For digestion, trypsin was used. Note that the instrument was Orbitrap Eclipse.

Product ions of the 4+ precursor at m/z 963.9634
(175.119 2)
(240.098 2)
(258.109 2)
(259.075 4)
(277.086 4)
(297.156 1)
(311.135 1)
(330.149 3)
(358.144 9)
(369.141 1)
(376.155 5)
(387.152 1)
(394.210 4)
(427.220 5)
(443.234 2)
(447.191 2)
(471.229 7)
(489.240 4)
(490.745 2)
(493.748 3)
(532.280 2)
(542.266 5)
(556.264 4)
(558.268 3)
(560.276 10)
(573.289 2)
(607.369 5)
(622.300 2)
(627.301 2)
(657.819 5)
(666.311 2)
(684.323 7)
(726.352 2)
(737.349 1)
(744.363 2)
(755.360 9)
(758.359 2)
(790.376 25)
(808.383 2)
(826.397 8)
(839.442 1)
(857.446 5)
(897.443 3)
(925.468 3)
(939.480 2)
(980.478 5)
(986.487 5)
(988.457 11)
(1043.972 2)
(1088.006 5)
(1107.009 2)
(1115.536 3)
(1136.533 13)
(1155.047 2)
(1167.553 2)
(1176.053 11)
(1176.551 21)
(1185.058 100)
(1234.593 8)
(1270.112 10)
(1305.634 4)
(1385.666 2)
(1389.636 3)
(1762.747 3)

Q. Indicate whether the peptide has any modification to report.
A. Yes, it is modified: oxidation on M2.

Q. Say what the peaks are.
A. 175.119 y1 +R | 607.369 y4 +RIY | 980.478 y7 +EED | 490.745 y7(2+) | 758.359 y12(2+) | 988.457 y16(2+) | 1088.006 y18(2+) +AQ | 1136.533 y19(2+) +P | 1185.058 y20(2+) +P | 790.376 y20(3+) | 1234.593 y21(2+) +V | 1270.112 y22(2+) +A | 1305.634 y23(2+) +A | 277.086 b2 +EM[Oxidation] | 376.155 b3 +V | 489.240 b4 +L | 560.276 b5 +A | 744.363 b7 +PS | 857.446 b8 +L | 986.487 b9 +E | 1115.536 b10 +E | 1385.666 b13 +QAA | 1043.972 y17-NH3(2+) | 1176.053 y20-H2O(2+) | 1176.551 y20-NH3(2+) | 259.075 b2-H2O | 358.144 b3-H2O | 471.229 b4-H2O | 542.266 b5-H2O | 726.352 b7-H2O | 839.442 b8-H2O | 532.280 a5 | 240.098 int EQ-H2O | 258.109 int EQ | 297.156 int PAQ | 369.141 int EEQ-H2O | 387.152 int EEQ | 394.210 int PPAQ | 427.220 int PSLE | 556.264 int PSLEE | 684.323 int PSLEEQ

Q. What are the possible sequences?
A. EM[Oxidation]VLAPSLEEQAAVPPAQPAYETVYGDEEDRIYR
Estimated confidence: 0.99

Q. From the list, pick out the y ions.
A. y1, y4, y7, y12, y16, y18, y19, y20, y21, y22 and y23.

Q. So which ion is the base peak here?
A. Ion: y20(2+). m/z: 1185.058. Corresponds to the last 20 residues (PPAQPAYETVYGDEEDRIYR), charge 2+.